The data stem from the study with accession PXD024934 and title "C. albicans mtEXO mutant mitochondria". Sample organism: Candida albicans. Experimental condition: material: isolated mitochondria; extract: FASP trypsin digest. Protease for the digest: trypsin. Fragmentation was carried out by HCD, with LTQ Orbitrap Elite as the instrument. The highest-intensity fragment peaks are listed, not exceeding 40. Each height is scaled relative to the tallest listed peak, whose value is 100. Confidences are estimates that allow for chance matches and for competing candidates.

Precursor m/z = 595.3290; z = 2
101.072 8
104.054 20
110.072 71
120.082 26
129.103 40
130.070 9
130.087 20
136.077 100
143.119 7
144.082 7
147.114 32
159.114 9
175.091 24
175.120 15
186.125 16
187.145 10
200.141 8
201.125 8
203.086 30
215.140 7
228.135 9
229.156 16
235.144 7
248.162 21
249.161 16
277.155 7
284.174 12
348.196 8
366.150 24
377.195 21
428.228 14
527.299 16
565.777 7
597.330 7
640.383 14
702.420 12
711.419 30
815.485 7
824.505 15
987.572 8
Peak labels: 147.114 [y1 +K], 284.174 [y2 +H], 428.228 [y4 +GS], 527.299 [y5 +V], 640.383 [y6 +I], 711.419 [y7 +A], 824.505 [y8 +L], 987.572 [y9 +Y], 203.086 [b2 +MA], 366.150 [b3 +Y], 129.103 [y1-H2O], 130.087 [y1-NH3], 175.091 [a2], 249.161 [internal YL-CO], 277.155 [internal YL], 348.196 [internal AYL], 104.054 [Imm-M], 110.072 [Imm-H], 136.077 [Imm-Y]
Peptide call: MAYLAIVGSHK - 99%
Modified residues: none | Elemental formula: C54H88N14O14S | Bonds covered: 8 of 10 | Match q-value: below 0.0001 | Protein: Alpha-1,4 glucan phosphorylase (GPH1, A0A1D8PQQ3) | Position in protein: 488-498 | Species: Candida albicans | Precursor neutral mass: 1188.643 Da | Residues the ladder does not order: M1-A2, G8-S9